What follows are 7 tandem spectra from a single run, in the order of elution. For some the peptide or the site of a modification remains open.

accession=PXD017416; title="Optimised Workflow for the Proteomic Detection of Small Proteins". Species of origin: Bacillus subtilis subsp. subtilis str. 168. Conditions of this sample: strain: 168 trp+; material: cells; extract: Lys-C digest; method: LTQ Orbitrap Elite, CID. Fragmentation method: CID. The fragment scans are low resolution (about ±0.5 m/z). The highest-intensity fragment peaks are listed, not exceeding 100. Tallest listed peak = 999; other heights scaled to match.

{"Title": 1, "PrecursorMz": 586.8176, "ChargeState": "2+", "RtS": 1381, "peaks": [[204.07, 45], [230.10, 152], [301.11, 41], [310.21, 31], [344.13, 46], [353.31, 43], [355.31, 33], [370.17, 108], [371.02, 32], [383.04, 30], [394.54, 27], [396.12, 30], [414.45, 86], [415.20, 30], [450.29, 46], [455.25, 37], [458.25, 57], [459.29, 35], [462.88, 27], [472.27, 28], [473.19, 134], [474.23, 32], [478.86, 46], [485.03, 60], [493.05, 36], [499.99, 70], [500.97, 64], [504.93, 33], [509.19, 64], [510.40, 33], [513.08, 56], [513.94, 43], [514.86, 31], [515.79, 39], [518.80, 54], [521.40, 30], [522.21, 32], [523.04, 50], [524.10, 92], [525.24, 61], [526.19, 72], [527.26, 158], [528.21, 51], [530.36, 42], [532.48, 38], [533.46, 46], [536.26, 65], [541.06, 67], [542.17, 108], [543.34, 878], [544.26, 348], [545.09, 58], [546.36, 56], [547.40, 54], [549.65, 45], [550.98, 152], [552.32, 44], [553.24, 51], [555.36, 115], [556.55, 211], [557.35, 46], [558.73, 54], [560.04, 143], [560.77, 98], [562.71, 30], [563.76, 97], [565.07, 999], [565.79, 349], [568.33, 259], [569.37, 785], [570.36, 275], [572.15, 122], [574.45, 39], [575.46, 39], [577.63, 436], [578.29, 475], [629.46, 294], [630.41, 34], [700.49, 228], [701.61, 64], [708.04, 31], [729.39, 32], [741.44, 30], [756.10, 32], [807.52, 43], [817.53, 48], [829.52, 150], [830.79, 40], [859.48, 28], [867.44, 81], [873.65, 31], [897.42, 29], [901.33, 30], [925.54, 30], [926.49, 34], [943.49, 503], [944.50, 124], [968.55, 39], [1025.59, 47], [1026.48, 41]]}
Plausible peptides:
1) TQNEAPK[Carbamyl]LTK 80%
Peak assignments: b2 at 230.10 | b3 at 344.13 | b4-H2O at 455.25 | b4 at 473.19 | b4 13C at 474.23 | b5-NH3 at 527.26 | b5-NH3 13C at 528.21 | y4 at 532.48 | parent-H2O^2+ at 578.29 | y5 at 629.46 | y5 13C at 630.41 | y6 at 700.49 | y6 13C at 701.61 | y7 at 829.52 | y8-NH3 at 926.49 | y8 at 943.49 | y8 13C at 944.50

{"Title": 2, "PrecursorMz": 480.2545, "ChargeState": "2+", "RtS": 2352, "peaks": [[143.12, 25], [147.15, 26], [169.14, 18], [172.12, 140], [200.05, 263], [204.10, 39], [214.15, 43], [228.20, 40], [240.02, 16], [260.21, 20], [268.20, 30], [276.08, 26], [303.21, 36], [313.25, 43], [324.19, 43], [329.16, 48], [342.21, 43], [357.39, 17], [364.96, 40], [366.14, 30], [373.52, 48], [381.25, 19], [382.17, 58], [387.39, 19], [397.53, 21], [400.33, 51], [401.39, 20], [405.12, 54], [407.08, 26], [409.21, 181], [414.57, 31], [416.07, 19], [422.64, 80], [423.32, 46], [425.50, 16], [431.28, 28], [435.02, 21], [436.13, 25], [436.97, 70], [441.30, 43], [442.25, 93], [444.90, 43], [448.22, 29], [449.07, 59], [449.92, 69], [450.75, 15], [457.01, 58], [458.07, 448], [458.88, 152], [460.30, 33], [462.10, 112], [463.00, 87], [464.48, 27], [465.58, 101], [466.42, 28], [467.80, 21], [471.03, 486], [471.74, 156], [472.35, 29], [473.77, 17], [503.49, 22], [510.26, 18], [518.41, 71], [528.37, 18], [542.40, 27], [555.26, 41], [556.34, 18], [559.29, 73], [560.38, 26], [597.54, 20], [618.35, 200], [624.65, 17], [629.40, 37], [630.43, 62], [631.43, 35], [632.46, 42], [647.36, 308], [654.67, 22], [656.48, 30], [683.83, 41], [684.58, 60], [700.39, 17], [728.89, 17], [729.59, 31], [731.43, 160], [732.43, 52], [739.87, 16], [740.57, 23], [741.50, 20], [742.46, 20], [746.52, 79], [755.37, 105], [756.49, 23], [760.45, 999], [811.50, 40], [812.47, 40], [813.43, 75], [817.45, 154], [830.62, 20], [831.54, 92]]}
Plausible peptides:
1) [Carbamidomethyl]-AAIELEEK 70%
Peak assignments: y1 at 147.15 | a2 at 172.12 | b2 at 200.05 | b3 at 313.25 | b4 at 442.25 | parent-H2O^2+ at 471.03 | b5 at 555.26 | b5 13C at 556.34 | y5-H2O at 629.40 | y5 at 647.36 | y6 at 760.45 | y7 at 831.54

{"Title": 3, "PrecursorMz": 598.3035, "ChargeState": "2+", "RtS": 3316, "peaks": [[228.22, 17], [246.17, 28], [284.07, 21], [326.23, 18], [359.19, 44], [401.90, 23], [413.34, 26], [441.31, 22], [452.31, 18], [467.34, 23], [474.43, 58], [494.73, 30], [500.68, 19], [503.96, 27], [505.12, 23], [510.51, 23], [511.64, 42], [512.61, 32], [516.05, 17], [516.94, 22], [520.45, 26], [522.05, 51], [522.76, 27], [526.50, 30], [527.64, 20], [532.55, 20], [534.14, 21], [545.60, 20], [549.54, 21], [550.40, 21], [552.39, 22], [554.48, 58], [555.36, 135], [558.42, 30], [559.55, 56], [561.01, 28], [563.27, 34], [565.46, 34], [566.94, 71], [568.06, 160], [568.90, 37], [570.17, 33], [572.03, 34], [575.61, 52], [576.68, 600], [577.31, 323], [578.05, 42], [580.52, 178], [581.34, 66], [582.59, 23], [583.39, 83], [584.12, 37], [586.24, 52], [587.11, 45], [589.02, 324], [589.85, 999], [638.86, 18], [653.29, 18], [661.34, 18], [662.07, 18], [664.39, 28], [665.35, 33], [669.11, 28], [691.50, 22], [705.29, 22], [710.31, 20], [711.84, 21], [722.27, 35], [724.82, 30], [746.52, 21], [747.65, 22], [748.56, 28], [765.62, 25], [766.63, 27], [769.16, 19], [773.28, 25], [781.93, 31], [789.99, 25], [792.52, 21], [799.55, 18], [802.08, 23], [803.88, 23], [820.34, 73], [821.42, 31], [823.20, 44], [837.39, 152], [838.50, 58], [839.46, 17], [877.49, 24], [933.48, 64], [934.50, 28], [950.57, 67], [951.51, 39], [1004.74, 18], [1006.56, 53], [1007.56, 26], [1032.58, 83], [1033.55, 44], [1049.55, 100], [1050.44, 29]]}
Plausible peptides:
1) [Carbamyl]-RETYEDIVK 80%
Peak assignments: y2 at 246.17 | b3-NH3 at 413.34 | y4 at 474.43 | parent-H2O^2+ at 589.02 | b5 at 722.27 | y6-H2O at 748.56 | b6-NH3 at 820.34 | b6-NH3 13C at 821.42 | b6 at 837.39 | b6 13C at 838.50 | b7-NH3 at 933.48 | b7-NH3 13C at 934.50 | b7 at 950.57 | b7 13C at 951.51 | b8-NH3 at 1032.58 | b8-NH3 13C at 1033.55 | b8 at 1049.55 | b8 13C at 1050.44

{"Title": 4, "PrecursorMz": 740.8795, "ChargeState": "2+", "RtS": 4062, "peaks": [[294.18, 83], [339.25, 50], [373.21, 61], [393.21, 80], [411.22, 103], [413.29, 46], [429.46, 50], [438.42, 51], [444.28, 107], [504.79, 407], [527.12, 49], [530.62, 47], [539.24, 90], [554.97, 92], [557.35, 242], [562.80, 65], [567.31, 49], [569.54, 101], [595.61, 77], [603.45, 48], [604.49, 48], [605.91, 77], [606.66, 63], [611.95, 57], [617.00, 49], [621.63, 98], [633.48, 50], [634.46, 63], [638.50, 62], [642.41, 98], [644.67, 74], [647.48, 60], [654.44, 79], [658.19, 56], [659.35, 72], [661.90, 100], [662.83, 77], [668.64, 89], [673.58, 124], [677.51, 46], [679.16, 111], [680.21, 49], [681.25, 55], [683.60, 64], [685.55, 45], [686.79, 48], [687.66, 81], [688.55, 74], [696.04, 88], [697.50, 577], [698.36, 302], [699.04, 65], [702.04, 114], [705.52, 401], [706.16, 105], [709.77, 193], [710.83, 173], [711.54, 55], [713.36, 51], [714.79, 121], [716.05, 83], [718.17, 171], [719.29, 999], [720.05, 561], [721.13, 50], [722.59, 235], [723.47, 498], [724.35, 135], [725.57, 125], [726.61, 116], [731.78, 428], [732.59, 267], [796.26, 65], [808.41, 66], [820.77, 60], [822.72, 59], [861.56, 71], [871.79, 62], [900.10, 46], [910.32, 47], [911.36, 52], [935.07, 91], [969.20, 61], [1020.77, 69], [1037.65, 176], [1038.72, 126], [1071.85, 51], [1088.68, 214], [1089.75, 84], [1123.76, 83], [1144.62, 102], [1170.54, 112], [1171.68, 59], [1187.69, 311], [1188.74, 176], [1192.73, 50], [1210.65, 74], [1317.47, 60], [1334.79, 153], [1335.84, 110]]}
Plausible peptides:
1) [Carbamyl]-TNNAPVRYEVFK 85%
Explained intensity: 19%; From protein: Teichoic acid poly(glycerol phosphate) polymerase (tagF, P13485); Residues the ladder does not order: T1-N3, P5-R7, Y8-E9
Peak assignments: y2 at 294.18 | b3 at 373.21 | y3 at 393.21 | b4 at 444.28 | y9^2+ at 554.97 | y5 at 685.55 | parent-H2O^2+ at 731.78 | y8 at 1037.65 | y8 13C at 1038.72 | b9 at 1088.68 | b9 13C at 1089.75 | b10-NH3 at 1170.54 | b10-NH3 13C at 1171.68 | b10 at 1187.69 | b10 13C at 1188.74 | b11 at 1334.79 | b11 13C at 1335.84

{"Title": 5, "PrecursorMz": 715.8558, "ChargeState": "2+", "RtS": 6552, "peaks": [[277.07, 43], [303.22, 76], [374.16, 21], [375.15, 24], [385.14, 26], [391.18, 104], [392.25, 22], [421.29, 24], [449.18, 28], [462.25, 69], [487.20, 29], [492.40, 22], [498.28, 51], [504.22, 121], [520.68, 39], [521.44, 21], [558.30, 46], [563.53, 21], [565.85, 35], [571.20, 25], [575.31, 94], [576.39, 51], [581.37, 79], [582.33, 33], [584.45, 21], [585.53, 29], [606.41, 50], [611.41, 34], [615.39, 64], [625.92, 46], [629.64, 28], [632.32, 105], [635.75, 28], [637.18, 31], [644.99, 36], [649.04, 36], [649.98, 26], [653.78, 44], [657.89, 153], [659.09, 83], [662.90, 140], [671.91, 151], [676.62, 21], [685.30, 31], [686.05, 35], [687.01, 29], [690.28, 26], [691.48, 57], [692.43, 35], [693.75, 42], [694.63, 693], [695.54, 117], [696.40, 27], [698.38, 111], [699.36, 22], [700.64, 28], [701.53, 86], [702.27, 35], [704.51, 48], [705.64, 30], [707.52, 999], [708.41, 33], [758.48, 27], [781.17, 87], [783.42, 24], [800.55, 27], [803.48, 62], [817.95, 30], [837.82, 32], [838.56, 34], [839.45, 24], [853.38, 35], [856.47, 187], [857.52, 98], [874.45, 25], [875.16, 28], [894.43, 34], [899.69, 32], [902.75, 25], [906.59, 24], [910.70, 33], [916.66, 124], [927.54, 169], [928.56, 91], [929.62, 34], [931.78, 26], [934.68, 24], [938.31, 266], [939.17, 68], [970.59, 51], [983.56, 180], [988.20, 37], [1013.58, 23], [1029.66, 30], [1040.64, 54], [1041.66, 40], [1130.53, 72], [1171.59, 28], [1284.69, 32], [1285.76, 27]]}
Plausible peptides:
1) [Carbamyl]-AFELAFQYDRK 85%
Explained intensity: 18%; Residues the ladder does not order: A1-E3, F6-Q7
Peak assignments: y2 at 303.22 | b3 at 391.18 | b3 13C at 392.25 | b4 at 504.22 | b5 at 575.31 | y4 at 581.37 | y4 13C at 582.33 | y6 at 856.47 | y6 13C at 857.52 | y7 at 927.54 | y7 13C at 928.56 | b8 at 1013.58 | y8 at 1040.64 | y8 13C at 1041.66 | b10 at 1284.69 | b10 13C at 1285.76

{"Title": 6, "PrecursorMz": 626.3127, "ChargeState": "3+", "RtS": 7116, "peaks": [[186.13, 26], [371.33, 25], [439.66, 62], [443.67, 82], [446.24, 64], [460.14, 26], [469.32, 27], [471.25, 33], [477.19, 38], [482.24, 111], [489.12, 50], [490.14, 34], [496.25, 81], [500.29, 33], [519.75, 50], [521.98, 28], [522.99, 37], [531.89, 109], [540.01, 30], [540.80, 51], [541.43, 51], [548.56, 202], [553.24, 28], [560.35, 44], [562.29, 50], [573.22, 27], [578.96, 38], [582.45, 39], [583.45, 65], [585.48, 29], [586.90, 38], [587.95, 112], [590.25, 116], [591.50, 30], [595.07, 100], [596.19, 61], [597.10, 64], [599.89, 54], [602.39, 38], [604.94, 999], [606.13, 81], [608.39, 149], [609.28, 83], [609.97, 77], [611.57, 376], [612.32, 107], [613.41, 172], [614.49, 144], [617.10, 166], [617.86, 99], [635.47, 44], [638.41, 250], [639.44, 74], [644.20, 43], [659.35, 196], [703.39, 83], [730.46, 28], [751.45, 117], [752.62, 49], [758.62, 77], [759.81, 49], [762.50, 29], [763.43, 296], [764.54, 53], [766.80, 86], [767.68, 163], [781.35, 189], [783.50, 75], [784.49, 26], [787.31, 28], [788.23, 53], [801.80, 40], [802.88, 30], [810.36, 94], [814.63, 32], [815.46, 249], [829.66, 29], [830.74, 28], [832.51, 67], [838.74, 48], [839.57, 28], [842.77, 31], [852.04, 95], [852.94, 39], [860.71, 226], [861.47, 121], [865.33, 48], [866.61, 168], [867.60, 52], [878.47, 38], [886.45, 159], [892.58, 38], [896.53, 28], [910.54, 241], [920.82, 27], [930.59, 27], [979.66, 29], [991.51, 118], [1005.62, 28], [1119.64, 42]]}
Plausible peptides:
1) [Carbamyl]-DGSLHVEPIAGVYWYK 55%
Peak assignments: y7^2+ at 443.67 | y3 at 496.25 | y8^2+ at 500.29 | b10^2+ at 531.89 | b5 at 553.24 | b11^2+ at 560.35 | b12^2+ at 609.97 | y10^2+ at 613.41 | y4 at 659.35 | b7-H2O at 763.43 | b7-H2O 13C at 764.54 | b7 at 781.35 | y6 at 815.46 | b8 at 878.47 | y7 at 886.45 | b9 at 991.51 | b11 at 1119.64

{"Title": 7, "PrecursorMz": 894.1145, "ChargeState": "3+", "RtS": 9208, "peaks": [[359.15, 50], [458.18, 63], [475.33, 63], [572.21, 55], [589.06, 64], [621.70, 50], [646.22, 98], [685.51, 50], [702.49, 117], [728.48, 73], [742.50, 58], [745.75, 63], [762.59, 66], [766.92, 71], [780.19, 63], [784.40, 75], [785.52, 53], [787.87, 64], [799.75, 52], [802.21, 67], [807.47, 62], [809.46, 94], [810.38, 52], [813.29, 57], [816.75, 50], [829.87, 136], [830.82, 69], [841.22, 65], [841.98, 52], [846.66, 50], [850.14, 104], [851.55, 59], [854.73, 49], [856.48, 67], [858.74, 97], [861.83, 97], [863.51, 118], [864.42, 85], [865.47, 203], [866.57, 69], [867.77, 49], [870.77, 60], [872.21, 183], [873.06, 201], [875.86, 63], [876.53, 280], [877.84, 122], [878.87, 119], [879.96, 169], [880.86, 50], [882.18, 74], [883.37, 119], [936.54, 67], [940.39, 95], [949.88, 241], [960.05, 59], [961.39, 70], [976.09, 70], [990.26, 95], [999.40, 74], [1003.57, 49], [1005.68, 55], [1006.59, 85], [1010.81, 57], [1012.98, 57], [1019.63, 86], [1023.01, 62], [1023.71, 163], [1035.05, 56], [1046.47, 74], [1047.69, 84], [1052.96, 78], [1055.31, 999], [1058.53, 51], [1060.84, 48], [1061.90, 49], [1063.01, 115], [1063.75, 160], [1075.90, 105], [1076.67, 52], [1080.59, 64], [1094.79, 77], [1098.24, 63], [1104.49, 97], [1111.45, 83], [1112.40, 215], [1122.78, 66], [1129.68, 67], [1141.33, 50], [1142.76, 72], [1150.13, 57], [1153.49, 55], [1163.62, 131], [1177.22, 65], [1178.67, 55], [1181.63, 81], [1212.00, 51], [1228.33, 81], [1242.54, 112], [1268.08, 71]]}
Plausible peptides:
1) [Carbamyl]-AVDENPDPNTIFGYGFTALQAGLVK 40%
Peak assignments: y3 at 359.15 | b4 at 458.18 | b5 at 572.21 | y7 at 728.48 | y19^2+ at 1006.59 | y10 at 1047.69 | y20^2+ at 1055.31 | y11 at 1104.49 | y21^2+ at 1112.40 | a11 at 1181.63